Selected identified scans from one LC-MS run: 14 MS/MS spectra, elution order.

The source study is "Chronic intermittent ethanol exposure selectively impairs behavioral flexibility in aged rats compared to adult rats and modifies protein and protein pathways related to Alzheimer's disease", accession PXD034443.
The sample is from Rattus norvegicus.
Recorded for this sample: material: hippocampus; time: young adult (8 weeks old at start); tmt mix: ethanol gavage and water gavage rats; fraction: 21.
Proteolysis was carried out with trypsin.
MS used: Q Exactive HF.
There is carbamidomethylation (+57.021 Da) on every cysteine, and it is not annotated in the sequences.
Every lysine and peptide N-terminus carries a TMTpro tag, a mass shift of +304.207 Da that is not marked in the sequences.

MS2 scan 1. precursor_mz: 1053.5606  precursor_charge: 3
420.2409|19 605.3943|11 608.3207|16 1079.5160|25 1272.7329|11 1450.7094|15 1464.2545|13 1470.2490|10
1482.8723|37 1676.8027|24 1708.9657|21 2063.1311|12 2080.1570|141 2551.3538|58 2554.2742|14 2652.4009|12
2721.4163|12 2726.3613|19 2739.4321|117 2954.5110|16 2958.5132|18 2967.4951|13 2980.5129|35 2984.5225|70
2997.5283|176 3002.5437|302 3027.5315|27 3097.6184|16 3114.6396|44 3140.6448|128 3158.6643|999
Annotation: 605.3943 [y3 +PGK]; 1272.7329 [y11]; 1482.8723 [y13 +PL]; 1708.9657 [y15 +PE]; 2080.1570 [y18 +SQR]; 2551.3538 [y23]; 2652.4009 [y24 +T]; 2739.4321 [y25 +S]; 420.2409 [b1 +D]; 608.3207 [b3 +ST]; 1079.5160 [b8]; 1450.7094 [b11 +SQR]; 1676.8027 [b13 +PE]; 2554.2742 [b23]; 2063.1311 [y18-NH3]; 2721.4163 [y25-H2O]; 3158.6643 [precursor]
Interpretation: DSTPTASDSQRPEPLGPGGVSGRPGK (very likely)
Molecular formula: C121[13C]14H222N36[15N]4O46 | Explained intensity: 63%

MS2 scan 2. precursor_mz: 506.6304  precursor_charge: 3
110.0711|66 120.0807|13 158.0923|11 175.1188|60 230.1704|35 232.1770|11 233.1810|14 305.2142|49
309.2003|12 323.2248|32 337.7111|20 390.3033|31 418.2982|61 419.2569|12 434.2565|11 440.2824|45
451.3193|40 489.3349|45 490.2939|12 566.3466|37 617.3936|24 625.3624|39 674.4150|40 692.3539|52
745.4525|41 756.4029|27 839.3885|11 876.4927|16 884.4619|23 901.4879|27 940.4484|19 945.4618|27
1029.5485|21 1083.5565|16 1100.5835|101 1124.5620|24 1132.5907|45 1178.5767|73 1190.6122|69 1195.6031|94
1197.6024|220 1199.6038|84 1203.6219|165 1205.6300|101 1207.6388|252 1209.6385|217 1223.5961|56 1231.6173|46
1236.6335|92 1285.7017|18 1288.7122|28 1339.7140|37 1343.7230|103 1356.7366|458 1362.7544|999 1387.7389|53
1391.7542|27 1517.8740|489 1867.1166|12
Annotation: 175.1188 [y1 +R]; 901.4879 [y8]; 1029.5485 [y9 +Q]; 1100.5835 [y10 +A]; 418.2982 [b1 +L]; 489.3349 [b2 +A]; 617.3936 [b3 +Q]; 158.0923 [y1-NH3]; 884.4619 [y8-NH3]; 1083.5565 [y10-NH3]; 390.3033 [a1]; 1517.8740 [precursor]; 305.2142 [whole tag]
Interpretation: LAQALQGPLM[+15.9949]R (very likely)
Molecular formula: C60[13C]7H117N17[15N]2O18S | Explained intensity: 20%

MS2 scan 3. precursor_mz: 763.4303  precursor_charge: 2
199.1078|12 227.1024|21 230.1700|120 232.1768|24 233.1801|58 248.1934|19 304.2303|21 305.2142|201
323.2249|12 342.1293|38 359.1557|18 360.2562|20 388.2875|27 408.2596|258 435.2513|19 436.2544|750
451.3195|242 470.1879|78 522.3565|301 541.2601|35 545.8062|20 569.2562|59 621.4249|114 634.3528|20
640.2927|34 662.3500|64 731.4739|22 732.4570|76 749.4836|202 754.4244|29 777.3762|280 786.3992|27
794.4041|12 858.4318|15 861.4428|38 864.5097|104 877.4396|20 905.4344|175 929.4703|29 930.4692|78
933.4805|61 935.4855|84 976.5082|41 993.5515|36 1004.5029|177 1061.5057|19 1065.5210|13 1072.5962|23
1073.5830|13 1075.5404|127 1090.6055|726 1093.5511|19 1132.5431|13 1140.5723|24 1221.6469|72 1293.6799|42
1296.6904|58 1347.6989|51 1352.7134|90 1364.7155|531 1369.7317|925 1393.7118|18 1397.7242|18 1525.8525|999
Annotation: 451.3195 [y1 +K]; 522.3565 [y2 +A]; 621.4249 [y3 +V]; 749.4836 [y4 +Q]; 864.5097 [y5 +D]; 993.5515 [y6 +E]; 1090.6055 [y7 +P]; 545.8062 [y7++]; 436.2544 [b1 +M]; 662.3500 [b3 +PE]; 777.3762 [b4 +D]; 905.4344 [b5 +Q]; 1004.5029 [b6 +V]; 1075.5404 [b7 +A]; 731.4739 [y4-H2O]; 732.4570 [y4-NH3]; 1072.5962 [y7-H2O]; 1073.5830 [y7-NH3]; 408.2596 [a1]; 634.3528 [a3]; 877.4396 [a5]; 976.5082 [a6]; 754.4244 [precursor-H2O++]; 1525.8525 [precursor]; 199.1078 [int PE-CO]; 227.1024 [int PE]; 342.1293 [int PED]; 470.1879 [int PEDQ]; 569.2562 [int PEDQV]; 640.2927 [int PEDQVA]; 305.2142 [whole tag]
Interpretation: MPEDQVAK (near certain)
Molecular formula: C54[13C]14H114N12[15N]4O20S | Explained intensity: 67%

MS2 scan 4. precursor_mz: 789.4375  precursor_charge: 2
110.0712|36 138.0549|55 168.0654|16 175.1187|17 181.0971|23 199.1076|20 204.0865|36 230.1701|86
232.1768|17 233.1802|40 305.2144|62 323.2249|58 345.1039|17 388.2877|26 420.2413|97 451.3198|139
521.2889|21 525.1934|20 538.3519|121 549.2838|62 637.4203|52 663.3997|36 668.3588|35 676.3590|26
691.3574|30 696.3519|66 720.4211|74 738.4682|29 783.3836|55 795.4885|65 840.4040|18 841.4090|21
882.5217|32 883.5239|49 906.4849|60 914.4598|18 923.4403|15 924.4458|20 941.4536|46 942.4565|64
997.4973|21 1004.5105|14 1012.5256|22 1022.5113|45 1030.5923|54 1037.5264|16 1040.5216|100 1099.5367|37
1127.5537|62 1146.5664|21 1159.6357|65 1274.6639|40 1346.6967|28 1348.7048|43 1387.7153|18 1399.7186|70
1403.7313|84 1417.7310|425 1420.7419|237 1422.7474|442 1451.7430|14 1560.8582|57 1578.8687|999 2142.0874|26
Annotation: 451.3198 [y1 +K]; 538.3519 [y2 +S]; 637.4203 [y3 +V]; 738.4682 [y4 +T]; 795.4885 [y5 +G]; 882.5217 [y6 +S]; 420.2413 [b1 +D]; 549.2838 [b2 +E]; 696.3519 [b3 +F]; 783.3836 [b4 +S]; 840.4040 [b5 +G]; 941.4536 [b6 +T]; 1040.5216 [b7 +V]; 1127.5537 [b8 +S]; 923.4403 [b6-H2O]; 1022.5113 [b7-H2O]; 521.2889 [a2]; 668.3588 [a3]; 1012.5256 [a7]; 305.2144 [whole tag]
Interpretation: DEFSGTVSK (near certain)
Molecular formula: C57[13C]14H114N12[15N]4O23 | Explained intensity: 24%

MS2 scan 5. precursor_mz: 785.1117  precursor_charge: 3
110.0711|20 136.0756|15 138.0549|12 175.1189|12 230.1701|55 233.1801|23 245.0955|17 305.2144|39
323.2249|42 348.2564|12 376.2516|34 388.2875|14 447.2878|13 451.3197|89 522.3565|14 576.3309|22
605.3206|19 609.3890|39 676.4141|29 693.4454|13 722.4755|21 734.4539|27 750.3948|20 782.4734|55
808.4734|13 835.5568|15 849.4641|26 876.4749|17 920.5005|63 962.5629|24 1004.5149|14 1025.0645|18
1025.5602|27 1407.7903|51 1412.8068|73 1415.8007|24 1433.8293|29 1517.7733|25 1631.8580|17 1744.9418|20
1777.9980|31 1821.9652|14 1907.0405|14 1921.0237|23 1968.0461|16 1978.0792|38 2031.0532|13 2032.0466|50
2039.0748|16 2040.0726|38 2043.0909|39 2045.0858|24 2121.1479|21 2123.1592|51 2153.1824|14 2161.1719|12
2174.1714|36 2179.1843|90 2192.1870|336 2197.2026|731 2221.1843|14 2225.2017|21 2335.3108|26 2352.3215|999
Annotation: 451.3197 [y1 +K]; 609.3890 [y3 +GT]; 722.4755 [y4 +L]; 835.5568 [y5 +L]; 1433.8293 [y10]; 1777.9980 [y14]; 1907.0405 [y15 +E]; 1978.0792 [y16 +A]; 376.2516 [b1 +A]; 447.2878 [b2 +A]; 576.3309 [b3 +E]; 750.3948 [b5 +SS]; 849.4641 [b6 +V]; 920.5005 [b7 +A]; 1631.8580 [b13]; 1744.9418 [b14 +L]; 348.2564 [a1]; 305.2144 [whole tag]
Interpretation: AAESSVAPSREELLGTK (very likely)
Molecular formula: C89[13C]14H175N23[15N]4O34 | Explained intensity: 14%

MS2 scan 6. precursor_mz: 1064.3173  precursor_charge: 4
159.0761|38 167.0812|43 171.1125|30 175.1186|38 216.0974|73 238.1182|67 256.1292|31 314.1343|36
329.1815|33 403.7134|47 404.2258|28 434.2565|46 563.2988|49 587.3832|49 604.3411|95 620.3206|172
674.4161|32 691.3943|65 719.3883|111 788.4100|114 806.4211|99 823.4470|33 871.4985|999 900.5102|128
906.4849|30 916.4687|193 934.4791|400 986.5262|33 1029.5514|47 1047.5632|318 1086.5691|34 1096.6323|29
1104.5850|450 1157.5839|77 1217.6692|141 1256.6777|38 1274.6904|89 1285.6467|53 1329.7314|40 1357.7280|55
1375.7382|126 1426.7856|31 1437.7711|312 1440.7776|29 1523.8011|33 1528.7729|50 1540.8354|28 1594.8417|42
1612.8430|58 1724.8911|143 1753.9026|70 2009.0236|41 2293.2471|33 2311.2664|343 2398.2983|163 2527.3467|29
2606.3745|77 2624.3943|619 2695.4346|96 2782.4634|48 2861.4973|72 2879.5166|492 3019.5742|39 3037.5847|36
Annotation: 175.1186 [y1 +R]; 404.2258 [y3 +TQ]; 604.3411 [y5 +SL]; 871.4985 [y8 +PGI]; 986.5262 [y9 +D]; 1157.5839 [y11 +GN]; 1285.6467 [y12 +Q]; 1528.7729 [y15 +SGV]; 1724.8911 [y17 +PV]; 2311.2664 [y20 +PGK]; 2398.2983 [y21 +S]; 2527.3467 [y22 +E]; 2624.3943 [y23 +P]; 2695.4346 [y24 +A]; 2782.4634 [y25 +S]; 2879.5166 [y26 +P]; 3037.5847 [y28 +GT]; 434.2565 [b1 +E]; 563.2988 [b2 +E]; 620.3206 [b3 +G]; 719.3883 [b4 +V]; 806.4211 [b5 +S]; 934.4791 [b6 +Q]; 1047.5632 [b7 +L]; 1104.5850 [b8 +G]; 1217.6692 [b9 +L]; 1274.6904 [b10 +G]; 1375.7382 [b11 +T]; 2293.2471 [y20-H2O]; 2606.3745 [y23-H2O]; 2861.4973 [y26-H2O]; 3019.5742 [y28-H2O]; 788.4100 [b5-H2O]; 916.4687 [b6-H2O]; 1029.5514 [b7-H2O]; 1086.5691 [b8-H2O]; 1256.6777 [b10-H2O]; 1357.7280 [b11-H2O]; 1612.8430 [b14-H2O]; 1540.8354 [b26-NH3++]; 691.3943 [a4]; 906.4849 [a6]; 159.0761 [int GT]; 171.1125 [int LG]; 216.0974 [int SQ]; 238.1182 [int GTP-H2O]; 256.1292 [int GTP]; 314.1343 [int PES]; 329.1815 [int SQL]; 587.3832 [int PGK]; 674.4161 [int SPGK]; 900.5102 [int PESPGK]
Interpretation: EEGVSQLGLGTPSAPESPGKPVSGVQGNDPGISLTQR (near certain)
Molecular formula: C170[13C]14H303N47[15N]4O63 | Explained intensity: 90%

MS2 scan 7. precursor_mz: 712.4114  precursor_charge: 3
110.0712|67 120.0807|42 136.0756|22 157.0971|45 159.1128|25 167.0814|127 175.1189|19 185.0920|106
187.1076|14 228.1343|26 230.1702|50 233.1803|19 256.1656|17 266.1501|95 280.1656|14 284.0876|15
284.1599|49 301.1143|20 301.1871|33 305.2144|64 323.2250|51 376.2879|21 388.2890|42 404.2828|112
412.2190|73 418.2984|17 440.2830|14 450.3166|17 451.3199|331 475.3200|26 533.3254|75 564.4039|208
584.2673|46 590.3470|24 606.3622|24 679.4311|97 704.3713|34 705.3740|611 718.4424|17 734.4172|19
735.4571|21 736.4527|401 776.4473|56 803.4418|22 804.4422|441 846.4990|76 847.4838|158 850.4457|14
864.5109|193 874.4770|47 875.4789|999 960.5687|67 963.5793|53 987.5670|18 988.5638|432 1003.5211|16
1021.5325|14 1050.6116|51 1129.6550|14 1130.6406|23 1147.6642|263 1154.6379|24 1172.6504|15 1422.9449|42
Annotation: 451.3199 [y1 +K]; 564.4039 [y2 +L]; 679.4311 [y3 +D]; 736.4527 [y4 +G]; 864.5109 [y5 +Q]; 963.5793 [y6 +V]; 1050.6116 [y7 +S]; 1147.6642 [y8 +P]; 404.2828 [b1 +V]; 533.3254 [b2 +E]; 590.3470 [b3 +G]; 705.3740 [b4 +D]; 804.4422 [b5 +V]; 875.4789 [b6 +A]; 988.5638 [b7 +L]; 1172.6504 [b9 +PS]; 718.4424 [y4-H2O]; 846.4990 [y5-H2O]; 847.4838 [y5-NH3]; 1129.6550 [y8-H2O]; 1130.6406 [y8-NH3]; 1154.6379 [b9-H2O]; 376.2879 [a1]; 776.4473 [a5]; 960.5687 [a7]; 157.0971 [int PS-CO]; 159.1128 [int SV-CO]; 167.0814 [int PS-H2O]; 185.0920 [int PS]; 187.1076 [int SV]; 228.1343 [int VQ]; 266.1501 [int PSV-H2O]; 284.1599 [int PSV]; 301.1143 [int QGD]; 412.2190 [int PSVQ]; 584.2673 [int PSVQGD]; 305.2144 [whole tag]
Interpretation: VEGDVALPSVQGDLK (near certain)
Molecular formula: C82[13C]14H161N19[15N]4O30 | Explained intensity: 88%

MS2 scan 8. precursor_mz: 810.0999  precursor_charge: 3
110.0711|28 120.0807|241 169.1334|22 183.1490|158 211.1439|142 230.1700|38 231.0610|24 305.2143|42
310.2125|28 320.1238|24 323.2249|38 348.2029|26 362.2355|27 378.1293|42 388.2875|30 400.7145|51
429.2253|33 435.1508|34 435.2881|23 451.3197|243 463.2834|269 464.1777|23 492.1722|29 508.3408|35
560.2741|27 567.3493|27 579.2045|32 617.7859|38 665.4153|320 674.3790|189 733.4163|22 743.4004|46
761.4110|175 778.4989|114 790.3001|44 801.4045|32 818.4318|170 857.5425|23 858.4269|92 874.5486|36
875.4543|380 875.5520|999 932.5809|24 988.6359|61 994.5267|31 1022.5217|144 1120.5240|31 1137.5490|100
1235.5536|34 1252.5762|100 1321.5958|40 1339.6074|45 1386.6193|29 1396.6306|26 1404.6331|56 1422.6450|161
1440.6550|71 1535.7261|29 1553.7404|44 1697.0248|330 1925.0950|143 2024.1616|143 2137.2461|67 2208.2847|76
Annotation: 451.3197 [y1 +K]; 665.4153 [y3 +VD]; 778.4989 [y4 +L]; 875.5520 [y5 +P]; 988.6359 [y6 +L]; 362.2355 [b1 +G]; 463.2834 [b2 +T]; 674.3790 [b4 +PN]; 761.4110 [b5 +S]; 818.4318 [b6 +G]; 875.4543 [b7 +G]; 1022.5217 [b8 +F]; 1137.5490 [b9 +D]; 1252.5762 [b10 +D]; 1339.6074 [b11 +S]; 1440.6550 [b12 +T]; 1553.7404 [b13 +L]; 857.5425 [y5-H2O]; 743.4004 [b5-H2O]; 801.4045 [b6-NH3]; 858.4269 [b7-NH3]; 1120.5240 [b9-NH3]; 1235.5536 [b10-NH3]; 1321.5958 [b11-H2O]; 1422.6450 [b12-H2O]; 1535.7261 [b13-H2O]; 435.2881 [a2]; 733.4163 [a5]; 994.5267 [a8]; 183.1490 [int LP-CO]; 211.1439 [int LP]; 231.0610 [int DD]; 310.2125 [int PLV]; 320.1238 [int GFD]; 378.1293 [int FDD]; 435.1508 [int GFDD]; 120.0807 [immonium F]; 305.2143 [whole tag]
Interpretation: GTPNSGGFDDSTLPLVDK (near certain)
Molecular formula: C94[13C]14H172N22[15N]4O36 | Explained intensity: 77%

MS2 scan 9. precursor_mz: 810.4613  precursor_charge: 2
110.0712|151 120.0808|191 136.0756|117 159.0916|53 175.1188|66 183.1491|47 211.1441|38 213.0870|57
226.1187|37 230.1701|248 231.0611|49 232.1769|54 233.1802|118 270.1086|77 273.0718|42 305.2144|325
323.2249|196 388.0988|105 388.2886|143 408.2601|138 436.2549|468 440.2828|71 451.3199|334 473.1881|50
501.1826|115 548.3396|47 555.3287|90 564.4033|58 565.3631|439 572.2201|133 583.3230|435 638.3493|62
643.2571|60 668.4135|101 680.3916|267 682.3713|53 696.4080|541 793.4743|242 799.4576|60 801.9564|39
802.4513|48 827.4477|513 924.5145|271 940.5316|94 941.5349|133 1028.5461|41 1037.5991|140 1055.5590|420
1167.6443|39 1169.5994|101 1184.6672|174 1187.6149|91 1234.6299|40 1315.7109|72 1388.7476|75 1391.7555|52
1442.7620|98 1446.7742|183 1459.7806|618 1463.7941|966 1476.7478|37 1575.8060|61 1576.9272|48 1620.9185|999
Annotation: 451.3199 [y1 +K]; 565.3631 [y2 +N]; 680.3916 [y3 +D]; 793.4743 [y4 +L]; 924.5145 [y5 +M]; 1037.5991 [y6 +L]; 1184.6672 [y7 +F]; 436.2549 [b1 +M]; 583.3230 [b2 +F]; 696.4080 [b3 +L]; 827.4477 [b4 +M]; 940.5316 [b5 +L]; 1055.5590 [b6 +D]; 1169.5994 [b7 +N]; 548.3396 [y2-NH3]; 1167.6443 [y7-NH3]; 408.2601 [a1]; 555.3287 [a2]; 668.4135 [a3]; 799.4576 [a4]; 120.0808 [immonium F]; 305.2144 [whole tag]
Interpretation: MFLMLDNK (near certain)
Molecular formula: C61[13C]14H124N12[15N]4O18S2 | Explained intensity: 48%

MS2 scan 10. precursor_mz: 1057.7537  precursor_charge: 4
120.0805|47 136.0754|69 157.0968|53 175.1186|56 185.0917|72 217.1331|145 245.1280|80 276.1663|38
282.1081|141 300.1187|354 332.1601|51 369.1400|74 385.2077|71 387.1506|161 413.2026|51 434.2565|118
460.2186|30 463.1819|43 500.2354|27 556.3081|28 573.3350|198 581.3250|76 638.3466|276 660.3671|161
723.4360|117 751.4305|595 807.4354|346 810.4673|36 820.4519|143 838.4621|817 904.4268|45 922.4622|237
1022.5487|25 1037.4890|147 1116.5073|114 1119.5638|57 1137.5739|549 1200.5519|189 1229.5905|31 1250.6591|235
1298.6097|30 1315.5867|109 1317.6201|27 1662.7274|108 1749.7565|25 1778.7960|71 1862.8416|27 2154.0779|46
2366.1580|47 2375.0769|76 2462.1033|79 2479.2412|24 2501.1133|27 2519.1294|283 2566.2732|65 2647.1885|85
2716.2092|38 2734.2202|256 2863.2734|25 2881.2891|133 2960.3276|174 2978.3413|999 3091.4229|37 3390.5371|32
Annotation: 175.1186 [y1 +R]; 276.1663 [y2 +T]; 573.3350 [y5 +PSI]; 660.3671 [y6 +S]; 807.4354 [y7 +F]; 922.4622 [y8 +D]; 1037.4890 [y9 +D]; 1200.5519 [y10 +Y]; 1315.5867 [y11 +D]; 1662.7274 [y14 +PSY]; 1749.7565 [y15 +S]; 1862.8416 [y16 +L]; 2375.0769 [y21]; 2462.1033 [y22 +S]; 2519.1294 [y23 +G]; 2647.1885 [y24 +Q]; 2734.2202 [y25 +S]; 2881.2891 [y26 +F]; 2978.3413 [y27 +P]; 3091.4229 [y28 +I]; 3390.5371 [y31 +PSD]; 434.2565 [b1 +E]; 581.3250 [b2 +F]; 638.3466 [b3 +G]; 751.4305 [b4 +I]; 838.4621 [b5 +S]; 1022.5487 [b7 +PS]; 1137.5739 [b8 +D]; 1250.6591 [b9 +I]; 2154.0779 [b18]; 2366.1580 [b20 +PD]; 2479.2412 [b21 +L]; 2566.2732 [b22 +S]; 556.3081 [y5-NH3]; 2501.1133 [y23-H2O]; 2716.2092 [y25-H2O]; 2863.2734 [y26-H2O]; 2960.3276 [y27-H2O]; 820.4519 [b5-H2O]; 1119.5638 [b8-H2O]; 723.4360 [a4]; 810.4673 [a5]; 157.0968 [int SP-CO]; 185.0917 [int SP]; 217.1331 [int PF-CO]; 245.1280 [int PF]; 282.1081 [int PSD-H2O]; 300.1187 [int PSD]; 332.1601 [int PFS]; 385.2077 [int ISPS]; 387.1506 [int SPSD]; 413.2026 [int PSDI]; 460.2186 [int PFSQ]; 463.1819 [int PSYD]; 120.0805 [immonium F]; 136.0754 [immonium Y]
Interpretation: EFGISPSDIPFSQGSGSRPDLSPSYDYDDFSPSITR (near certain)
Molecular formula: C181[13C]7H276N44[15N]2O65 | Explained intensity: 95%

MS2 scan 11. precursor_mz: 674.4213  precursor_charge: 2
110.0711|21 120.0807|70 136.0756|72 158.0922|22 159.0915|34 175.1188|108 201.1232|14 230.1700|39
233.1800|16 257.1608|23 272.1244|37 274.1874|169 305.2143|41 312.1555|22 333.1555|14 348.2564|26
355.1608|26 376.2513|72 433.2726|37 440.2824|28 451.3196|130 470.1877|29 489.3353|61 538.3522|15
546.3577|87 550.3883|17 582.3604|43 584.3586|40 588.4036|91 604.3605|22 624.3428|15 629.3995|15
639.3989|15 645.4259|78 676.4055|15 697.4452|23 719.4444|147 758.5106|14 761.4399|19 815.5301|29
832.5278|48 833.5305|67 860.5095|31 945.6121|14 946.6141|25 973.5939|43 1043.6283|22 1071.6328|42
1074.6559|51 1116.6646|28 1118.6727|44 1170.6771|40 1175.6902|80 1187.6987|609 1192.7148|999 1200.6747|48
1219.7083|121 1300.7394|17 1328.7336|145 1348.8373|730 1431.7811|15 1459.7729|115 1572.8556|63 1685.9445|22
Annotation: 175.1188 [y1 +R]; 274.1874 [y2 +V]; 629.3995 [y5 +LLE]; 376.2513 [b1 +A]; 489.3353 [b2 +L]; 588.4036 [b3 +V]; 719.4444 [b4 +M]; 832.5278 [b5 +L]; 945.6121 [b6 +L]; 1074.6559 [b7 +E]; 158.0922 [y1-NH3]; 257.1608 [y2-NH3]; 348.2564 [a1]; 305.2143 [whole tag]
Interpretation: ALVMLLEVR (near certain)
Molecular formula: C55[13C]7H111N13[15N]2O15S | Explained intensity: 17%

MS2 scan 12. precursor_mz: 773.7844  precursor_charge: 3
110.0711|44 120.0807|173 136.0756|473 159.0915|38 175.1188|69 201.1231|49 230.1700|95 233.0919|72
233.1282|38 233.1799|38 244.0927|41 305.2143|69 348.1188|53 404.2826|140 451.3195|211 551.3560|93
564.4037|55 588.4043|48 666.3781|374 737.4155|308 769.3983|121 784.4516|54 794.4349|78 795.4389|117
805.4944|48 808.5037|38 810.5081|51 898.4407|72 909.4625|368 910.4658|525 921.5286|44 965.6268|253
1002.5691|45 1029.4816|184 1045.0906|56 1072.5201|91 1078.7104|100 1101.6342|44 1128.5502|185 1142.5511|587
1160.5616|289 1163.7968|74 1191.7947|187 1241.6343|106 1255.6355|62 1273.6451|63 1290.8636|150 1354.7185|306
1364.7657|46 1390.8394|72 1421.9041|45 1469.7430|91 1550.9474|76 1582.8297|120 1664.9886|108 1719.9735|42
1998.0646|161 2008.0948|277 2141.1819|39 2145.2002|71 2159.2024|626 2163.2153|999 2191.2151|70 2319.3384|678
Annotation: 175.1188 [y1 +R]; 769.3983 [y6]; 898.4407 [y7 +E]; 1029.4816 [y8 +M]; 1128.5502 [y9 +V]; 1241.6343 [y10 +L]; 1354.7185 [y11 +L]; 1469.7430 [y12 +D]; 1582.8297 [y13 +L]; 965.6268 [b3 +KLD]; 1078.7104 [b4 +L]; 1191.7947 [b5 +L]; 1290.8636 [b6 +V]; 1421.9041 [b7 +M]; 1550.9474 [b8 +E]; 1664.9886 [b9 +N]; 1163.7968 [a5]; 2319.3384 [precursor]; 120.0807 [immonium F]; 136.0756 [immonium Y]; 305.2143 [whole tag]
Interpretation: KLDLLVMENLFYGR (near certain)
Molecular formula: C95[13C]14H177N21[15N]4O27S | Explained intensity: 35%

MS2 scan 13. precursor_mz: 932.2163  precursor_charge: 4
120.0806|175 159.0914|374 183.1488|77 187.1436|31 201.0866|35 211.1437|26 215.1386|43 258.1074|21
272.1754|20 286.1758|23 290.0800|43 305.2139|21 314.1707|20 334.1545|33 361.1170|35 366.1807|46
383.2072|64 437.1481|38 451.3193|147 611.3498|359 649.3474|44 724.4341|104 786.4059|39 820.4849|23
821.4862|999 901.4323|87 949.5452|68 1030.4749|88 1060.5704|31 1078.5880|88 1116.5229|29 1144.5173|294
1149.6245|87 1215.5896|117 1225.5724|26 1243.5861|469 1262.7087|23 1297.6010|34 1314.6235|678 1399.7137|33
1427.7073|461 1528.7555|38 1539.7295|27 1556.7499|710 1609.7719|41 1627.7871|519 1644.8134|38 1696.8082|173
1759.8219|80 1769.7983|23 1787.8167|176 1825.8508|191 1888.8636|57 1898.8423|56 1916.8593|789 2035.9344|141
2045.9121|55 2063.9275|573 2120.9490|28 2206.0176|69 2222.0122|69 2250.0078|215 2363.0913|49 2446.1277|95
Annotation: 451.3193 [y1 +K]; 611.3498 [y2 +C]; 724.4341 [y3 +I]; 821.4862 [y4 +P]; 949.5452 [y5 +Q]; 1078.5880 [y6 +E]; 1149.6245 [y7 +A]; 1262.7087 [y8 +L]; 649.3474 [b3 +TQD]; 786.4059 [b4 +H]; 901.4323 [b5 +D]; 1030.4749 [b6 +E]; 1144.5173 [b7 +N]; 1243.5861 [b8 +V]; 1314.6235 [b9 +A]; 1427.7073 [b10 +L]; 1556.7499 [b11 +E]; 1627.7871 [b12 +A]; 1787.8167 [b13 +C]; 1916.8593 [b14 +E]; 2063.9275 [b15 +F]; 2250.0078 [b16 +W]; 2363.0913 [b17 +L]; 1060.5704 [y6-H2O]; 1225.5724 [b8-H2O]; 1297.6010 [b9-NH3]; 1539.7295 [b11-NH3]; 1609.7719 [b12-H2O]; 1769.7983 [b13-H2O]; 1898.8423 [b14-H2O]; 2045.9121 [b15-H2O]; 2446.1277 [b18-H2O]; 1116.5229 [a7]; 1215.5896 [a8]; 1399.7137 [a10]; 1528.7555 [a11]; 1759.8219 [a13]; 1888.8636 [a14]; 2035.9344 [a15]; 2222.0122 [a16]; 183.1488 [int PI-CO]; 187.1436 [int LT-CO]; 201.0866 [int EA]; 211.1437 [int PI]; 215.1386 [int LT]; 258.1074 [int EQ]; 286.1758 [int TLA]; 290.0800 [int CE]; 314.1707 [int ALE]; 334.1545 [int FW]; 361.1170 [int EAC]; 437.1481 [int CEF]; 120.0806 [immonium F]; 159.0914 [immonium W]; 305.2139 [whole tag]
Interpretation: TQDHDENVALEACEFWLTLAEQPICK (near certain)
Molecular formula: C151[13C]14H255N37[15N]4O52S2 | Explained intensity: 93%

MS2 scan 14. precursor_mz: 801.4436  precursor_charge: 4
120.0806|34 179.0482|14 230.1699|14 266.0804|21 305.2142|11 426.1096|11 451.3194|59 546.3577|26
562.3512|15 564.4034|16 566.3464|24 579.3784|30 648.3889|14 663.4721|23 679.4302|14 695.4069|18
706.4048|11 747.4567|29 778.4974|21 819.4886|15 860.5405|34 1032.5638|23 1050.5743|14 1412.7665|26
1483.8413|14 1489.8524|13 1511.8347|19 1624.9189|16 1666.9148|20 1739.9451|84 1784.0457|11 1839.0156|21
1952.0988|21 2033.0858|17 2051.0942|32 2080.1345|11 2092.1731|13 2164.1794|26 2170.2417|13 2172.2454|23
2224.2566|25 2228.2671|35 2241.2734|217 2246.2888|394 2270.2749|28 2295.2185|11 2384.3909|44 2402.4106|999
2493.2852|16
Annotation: 451.3194 [y1 +K]; 579.3784 [y2 +Q]; 648.3889 [b3 +ETL]; 747.4567 [b4 +V]; 860.5405 [b5 +I]; 1666.9148 [b12]; 2051.0942 [b15 +PWT]; 2164.1794 [b16 +I]; 2295.2185 [b17 +M]; 562.3512 [y2-NH3]; 2033.0858 [b15-H2O]; 2493.2852 [b19-H2O]; 120.0806 [immonium F]; 305.2142 [whole tag]
Interpretation: ETLVIFVADMSRPWTIMESLQK (very likely)
Molecular formula: C133[13C]14H238N30[15N]4O40S2 | Explained intensity: 13%